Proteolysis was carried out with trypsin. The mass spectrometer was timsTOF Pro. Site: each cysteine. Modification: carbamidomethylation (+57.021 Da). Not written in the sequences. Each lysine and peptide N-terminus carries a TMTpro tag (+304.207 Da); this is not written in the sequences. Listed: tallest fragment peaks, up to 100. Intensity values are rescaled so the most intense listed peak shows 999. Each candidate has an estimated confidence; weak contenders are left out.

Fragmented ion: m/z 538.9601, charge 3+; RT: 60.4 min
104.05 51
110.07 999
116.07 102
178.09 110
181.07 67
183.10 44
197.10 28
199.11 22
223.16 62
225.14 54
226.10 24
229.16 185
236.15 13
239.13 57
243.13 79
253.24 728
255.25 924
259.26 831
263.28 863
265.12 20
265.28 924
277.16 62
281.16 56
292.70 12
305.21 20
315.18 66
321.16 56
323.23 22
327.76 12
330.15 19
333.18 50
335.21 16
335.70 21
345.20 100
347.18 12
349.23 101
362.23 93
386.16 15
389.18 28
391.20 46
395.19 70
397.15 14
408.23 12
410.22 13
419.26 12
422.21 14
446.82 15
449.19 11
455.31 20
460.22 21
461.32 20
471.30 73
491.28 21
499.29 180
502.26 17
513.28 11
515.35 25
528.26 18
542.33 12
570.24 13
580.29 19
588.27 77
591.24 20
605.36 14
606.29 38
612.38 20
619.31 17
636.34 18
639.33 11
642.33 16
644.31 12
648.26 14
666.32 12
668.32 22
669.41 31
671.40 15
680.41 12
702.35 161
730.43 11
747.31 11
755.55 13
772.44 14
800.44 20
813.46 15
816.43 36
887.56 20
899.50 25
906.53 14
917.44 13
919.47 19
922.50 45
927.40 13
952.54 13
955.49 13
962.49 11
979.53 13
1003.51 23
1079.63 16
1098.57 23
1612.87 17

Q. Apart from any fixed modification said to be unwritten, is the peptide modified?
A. No, there is none to report.

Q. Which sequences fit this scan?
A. GHLGMLPQNSTR (confidence 0.99)

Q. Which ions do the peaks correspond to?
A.
239.13 y4++
702.35 y6
408.23 y7++
1003.51 y9
502.26 y9++
362.23 b1
499.29 b2
612.38 b3
669.41 b4
335.21 b4++
800.44 b5
460.22 y4-NH3
588.27 y5-NH3
1098.57 y10-H2O
471.30 a2
104.05 immonium M
110.07 immonium H